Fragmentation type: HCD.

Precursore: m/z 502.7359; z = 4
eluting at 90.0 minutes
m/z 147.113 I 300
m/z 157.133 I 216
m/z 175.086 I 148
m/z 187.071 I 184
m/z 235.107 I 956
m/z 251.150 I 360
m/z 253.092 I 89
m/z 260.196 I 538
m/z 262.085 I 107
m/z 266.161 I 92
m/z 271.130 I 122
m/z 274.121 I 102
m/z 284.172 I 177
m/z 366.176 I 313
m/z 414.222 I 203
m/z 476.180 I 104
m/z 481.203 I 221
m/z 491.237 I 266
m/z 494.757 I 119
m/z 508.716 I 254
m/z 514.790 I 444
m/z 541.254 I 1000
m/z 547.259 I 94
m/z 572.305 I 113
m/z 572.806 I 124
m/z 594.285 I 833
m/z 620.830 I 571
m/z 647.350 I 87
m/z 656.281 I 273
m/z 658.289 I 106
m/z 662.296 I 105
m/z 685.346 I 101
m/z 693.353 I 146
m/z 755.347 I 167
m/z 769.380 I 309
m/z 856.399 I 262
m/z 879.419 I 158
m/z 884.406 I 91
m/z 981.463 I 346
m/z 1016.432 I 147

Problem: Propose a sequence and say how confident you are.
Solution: LHDLDVGEIC(+57.02)TVDPC(+57.02)HK - 0.99

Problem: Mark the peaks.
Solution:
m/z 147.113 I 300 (y1)
m/z 157.133 I 216 (n/a)
m/z 175.086 I 148 (n/a)
m/z 187.071 I 184 (internal GE)
m/z 235.107 I 956 (n/a)
m/z 251.150 I 360 (b2)
m/z 253.092 I 89 (internal HD)
m/z 260.196 I 538 (n/a)
m/z 262.085 I 107 (internal C(+57.02)T)
m/z 266.161 I 92 (y2-H2O)
m/z 271.130 I 122 (y4++)
m/z 274.121 I 102 (internal IC(+57.02))
m/z 284.172 I 177 (y2)
m/z 366.176 I 313 (b3)
m/z 414.222 I 203 (n/a)
m/z 476.180 I 104 (internal C(+57.02)TVD)
m/z 481.203 I 221 (internal HDLD)
m/z 491.237 I 266 (n/a)
m/z 494.757 I 119 (n/a)
m/z 508.716 I 254 (y8++)
m/z 514.790 I 444 (n/a)
m/z 541.254 I 1000 (y4)
m/z 547.259 I 94 (n/a)
m/z 572.305 I 113 (n/a)
m/z 572.806 I 124 (n/a)
m/z 594.285 I 833 (b5)
m/z 620.830 I 571 (n/a)
m/z 647.350 I 87 (n/a)
m/z 656.281 I 273 (y5)
m/z 658.289 I 106 (y11++)
m/z 662.296 I 105 (n/a)
m/z 685.346 I 101 (n/a)
m/z 693.353 I 146 (b6)
m/z 755.347 I 167 (y6)
m/z 769.380 I 309 (n/a)
m/z 856.399 I 262 (y7)
m/z 879.419 I 158 (b8)
m/z 884.406 I 91 (n/a)
m/z 981.463 I 346 (n/a)
m/z 1016.432 I 147 (y8)

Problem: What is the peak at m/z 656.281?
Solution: The peak at m/z 656.281 is y5: the last 5 residues (DPCHK), charge 1+.

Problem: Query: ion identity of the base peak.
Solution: m/z 541.254 is labelled y4, which refers to the last 4 residues (PCHK), charge 1+.